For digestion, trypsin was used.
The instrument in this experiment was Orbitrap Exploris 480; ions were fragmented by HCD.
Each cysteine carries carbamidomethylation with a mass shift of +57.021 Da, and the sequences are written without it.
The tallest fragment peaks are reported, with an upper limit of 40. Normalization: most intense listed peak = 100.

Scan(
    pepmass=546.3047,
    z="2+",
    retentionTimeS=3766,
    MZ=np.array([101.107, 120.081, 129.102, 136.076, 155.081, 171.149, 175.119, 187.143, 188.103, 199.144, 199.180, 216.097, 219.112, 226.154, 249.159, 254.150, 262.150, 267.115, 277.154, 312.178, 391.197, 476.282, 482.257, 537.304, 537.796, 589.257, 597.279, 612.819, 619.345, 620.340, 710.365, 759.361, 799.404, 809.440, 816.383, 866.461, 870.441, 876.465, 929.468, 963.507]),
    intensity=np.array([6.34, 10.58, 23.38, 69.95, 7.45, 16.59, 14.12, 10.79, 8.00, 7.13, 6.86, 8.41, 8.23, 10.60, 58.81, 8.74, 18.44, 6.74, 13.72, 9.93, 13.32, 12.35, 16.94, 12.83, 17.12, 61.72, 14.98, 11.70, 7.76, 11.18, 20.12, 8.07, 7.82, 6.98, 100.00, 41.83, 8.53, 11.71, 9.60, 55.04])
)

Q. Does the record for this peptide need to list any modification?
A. No, nothing to report.

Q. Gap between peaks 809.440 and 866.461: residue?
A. It works out to 57.021, which fits glycine (G) (residue mass 57.021).

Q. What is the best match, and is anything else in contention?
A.
#1 KPGVLGSMFR: secure

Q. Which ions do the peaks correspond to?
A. 963.507 -> y9, 866.461 -> y8, 710.365 -> y6, 537.796 -> prec-NH3²⁺, 482.257 -> y9²⁺, 597.279 -> y5, 175.119 -> y1, 537.304 -> prec-H2O²⁺, 226.154 -> b2, 120.081 -> Imm-F, 254.150 -> PGV internal, 809.440 -> y7, 101.107 -> a1
Probably co-isolated: YLGGIPDDSR (2+), giving 262.150 -> y2, 277.154 -> b2, 391.197 -> b4, 589.257 -> y5, 759.361 -> y7, 816.383 -> y8, 929.468 -> y9